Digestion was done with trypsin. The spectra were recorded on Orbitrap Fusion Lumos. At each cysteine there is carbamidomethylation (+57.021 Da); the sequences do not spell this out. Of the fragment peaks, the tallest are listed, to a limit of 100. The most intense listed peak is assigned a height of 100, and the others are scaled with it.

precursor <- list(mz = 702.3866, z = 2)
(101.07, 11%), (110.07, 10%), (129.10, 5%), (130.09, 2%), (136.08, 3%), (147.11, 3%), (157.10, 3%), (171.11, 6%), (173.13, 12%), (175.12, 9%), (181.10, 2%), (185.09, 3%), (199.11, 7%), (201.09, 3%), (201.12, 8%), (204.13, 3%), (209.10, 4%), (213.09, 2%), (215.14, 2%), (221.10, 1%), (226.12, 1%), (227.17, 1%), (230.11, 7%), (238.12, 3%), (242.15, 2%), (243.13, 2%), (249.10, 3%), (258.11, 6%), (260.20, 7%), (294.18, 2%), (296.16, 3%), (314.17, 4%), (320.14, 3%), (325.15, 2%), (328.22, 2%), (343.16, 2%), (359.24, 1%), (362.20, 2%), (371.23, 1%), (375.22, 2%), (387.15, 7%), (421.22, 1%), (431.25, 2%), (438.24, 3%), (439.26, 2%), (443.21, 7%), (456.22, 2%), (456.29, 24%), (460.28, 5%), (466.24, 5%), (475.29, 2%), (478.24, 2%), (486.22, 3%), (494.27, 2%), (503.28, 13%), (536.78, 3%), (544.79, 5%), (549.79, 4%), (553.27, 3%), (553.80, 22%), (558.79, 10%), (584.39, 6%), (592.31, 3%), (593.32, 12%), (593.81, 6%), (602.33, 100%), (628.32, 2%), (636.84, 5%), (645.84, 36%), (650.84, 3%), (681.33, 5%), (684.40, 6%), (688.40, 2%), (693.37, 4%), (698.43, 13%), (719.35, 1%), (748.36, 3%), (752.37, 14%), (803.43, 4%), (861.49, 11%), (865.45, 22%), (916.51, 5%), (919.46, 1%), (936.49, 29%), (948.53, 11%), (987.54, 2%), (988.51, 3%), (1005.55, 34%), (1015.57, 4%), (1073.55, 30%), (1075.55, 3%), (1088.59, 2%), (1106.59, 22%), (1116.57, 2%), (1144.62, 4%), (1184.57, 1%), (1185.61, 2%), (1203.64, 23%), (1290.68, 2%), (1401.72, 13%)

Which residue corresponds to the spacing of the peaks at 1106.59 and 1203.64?
Between the peaks lies a gap of 97.05, matching proline (P), for which the residue mass is 97.05.

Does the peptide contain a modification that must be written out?
None to report.

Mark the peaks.
imm. Y at 136.08, int SP-CO at 157.10, int PT-CO at 171.11, a2 at 173.13, y1 at 175.12, int PT-H2O at 181.10, int SP at 185.09, int PT at 199.11, b2 at 201.12, int SPTG at 343.16, y3 at 359.24, y7(2+) at 431.25, y4-NH3 at 439.26, y4 at 456.29, y9-H2O(2+) at 494.27, y9(2+) at 503.28, y10-H2O(2+) at 544.79, b11-H2O(2+) at 549.79, y10(2+) at 553.80, y11-H2O(2+) at 593.32, y11-NH3(2+) at 593.81, y11(2+) at 602.33, y12-H2O(2+) at 636.84, y12(2+) at 645.84, precursor-H2O(2+) at 693.37, y6 at 698.43, y7 at 861.49, y8 at 948.53, y9-H2O at 987.54, y9-NH3 at 988.51, y9 at 1005.55, y10-H2O at 1088.59, y10 at 1106.59, b11 at 1116.57, y11 at 1203.64, y12 at 1290.68

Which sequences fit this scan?
ISPTGSYNKPALR
Certainty: 99%

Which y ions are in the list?
y1, y3, y4, y6, y7, y8, y9, y10, y11 and y12.